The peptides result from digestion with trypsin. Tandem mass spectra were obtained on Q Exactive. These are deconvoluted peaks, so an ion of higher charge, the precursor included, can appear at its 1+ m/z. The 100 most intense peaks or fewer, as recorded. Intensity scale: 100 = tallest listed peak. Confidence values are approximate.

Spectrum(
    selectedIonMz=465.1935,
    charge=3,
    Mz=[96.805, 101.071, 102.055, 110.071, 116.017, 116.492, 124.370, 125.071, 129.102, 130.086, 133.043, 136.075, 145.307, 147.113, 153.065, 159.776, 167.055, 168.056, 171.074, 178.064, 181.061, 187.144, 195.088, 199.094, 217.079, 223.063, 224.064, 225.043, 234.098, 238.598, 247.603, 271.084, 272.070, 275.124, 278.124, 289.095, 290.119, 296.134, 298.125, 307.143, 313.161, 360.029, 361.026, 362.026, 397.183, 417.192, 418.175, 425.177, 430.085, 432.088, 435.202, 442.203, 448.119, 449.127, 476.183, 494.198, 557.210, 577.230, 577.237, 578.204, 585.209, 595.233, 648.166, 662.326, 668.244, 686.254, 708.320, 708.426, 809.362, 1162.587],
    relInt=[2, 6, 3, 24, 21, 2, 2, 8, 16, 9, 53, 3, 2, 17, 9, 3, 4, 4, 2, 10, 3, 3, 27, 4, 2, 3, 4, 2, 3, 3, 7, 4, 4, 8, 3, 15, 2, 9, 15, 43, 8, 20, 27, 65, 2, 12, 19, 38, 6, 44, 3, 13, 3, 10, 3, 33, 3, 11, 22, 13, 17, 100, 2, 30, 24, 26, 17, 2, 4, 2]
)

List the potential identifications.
{"HGTEC[Carbamidomethyl]TLC[Carbamidomethyl]QC[Carbamidomethyl]K": "almost certain, 99%"}

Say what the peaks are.
101.071 imm. Q, 102.055 imm. E, 110.071 imm. H, 129.102 y1-H2O+, 130.086 y1-NH3+, 133.043 imm. C(cam), 147.113 y1+, 195.088 b2+, 278.124 b3-H2O+, 289.095 internal C[Carbamidomethyl]Q, 290.119 y2-NH3+, 296.134 b3+, 307.143 y2+, 397.183 a4+, 417.192 y3-H2O+, 418.175 y3-NH3+, 425.177 b4+, 435.202 y3+, 449.127 internal C[Carbamidomethyl]QC[Carbamidomethyl], 557.210 a5+, 578.204 y4-NH3+, 585.209 b5+, 595.233 y4+, 668.244 b6-H2O+, 686.254 b6+, 708.320 y5+, 809.362 y6+

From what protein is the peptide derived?
Protein kinase C-binding protein NELL2 (NELL2, Q99435), residues 790 to 800.

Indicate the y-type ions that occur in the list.
y1, y2, y3, y4, y5 and y6.

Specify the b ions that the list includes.
b2, b3, b4, b5 and b6.